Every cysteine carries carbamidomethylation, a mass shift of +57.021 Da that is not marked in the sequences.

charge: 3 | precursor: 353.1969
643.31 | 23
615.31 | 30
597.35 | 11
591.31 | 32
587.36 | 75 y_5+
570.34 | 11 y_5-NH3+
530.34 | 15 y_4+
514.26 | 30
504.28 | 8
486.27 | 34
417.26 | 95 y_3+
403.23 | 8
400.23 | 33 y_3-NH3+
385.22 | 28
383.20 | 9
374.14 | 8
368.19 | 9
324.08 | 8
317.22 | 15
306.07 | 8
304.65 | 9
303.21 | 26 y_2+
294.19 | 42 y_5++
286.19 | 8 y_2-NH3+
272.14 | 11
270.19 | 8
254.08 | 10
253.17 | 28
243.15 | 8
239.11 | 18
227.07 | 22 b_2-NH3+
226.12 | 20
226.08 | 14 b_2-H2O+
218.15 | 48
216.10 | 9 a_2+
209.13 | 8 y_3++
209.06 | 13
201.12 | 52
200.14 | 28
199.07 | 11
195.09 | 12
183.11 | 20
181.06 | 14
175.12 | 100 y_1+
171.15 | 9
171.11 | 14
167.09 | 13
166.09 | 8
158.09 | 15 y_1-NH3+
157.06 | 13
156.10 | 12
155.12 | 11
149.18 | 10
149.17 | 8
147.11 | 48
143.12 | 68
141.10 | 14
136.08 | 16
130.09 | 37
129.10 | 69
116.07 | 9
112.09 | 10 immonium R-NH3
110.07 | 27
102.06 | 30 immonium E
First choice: NENIGINKR, 99%
Mods: none
Molecular formula: C43H76N16O15
Precursor error: +1.2 ppm
Intensity explained: 35%
Cleavages seen: 5 of 8
Protein's organism: Fusobacterium nucleatum
Neutral mass: 1056.569 Da
Stretches of unproven order: N1-I4

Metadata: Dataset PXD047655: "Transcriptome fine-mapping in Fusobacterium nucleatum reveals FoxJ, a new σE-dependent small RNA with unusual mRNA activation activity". The sample was sourced from Fusobacterium nucleatum subsp. nucleatum ATCC 23726. Enzyme used for proteolysis: trypsin. Spectra were acquired by HCD fragmentation; the instrument was Orbitrap Fusion.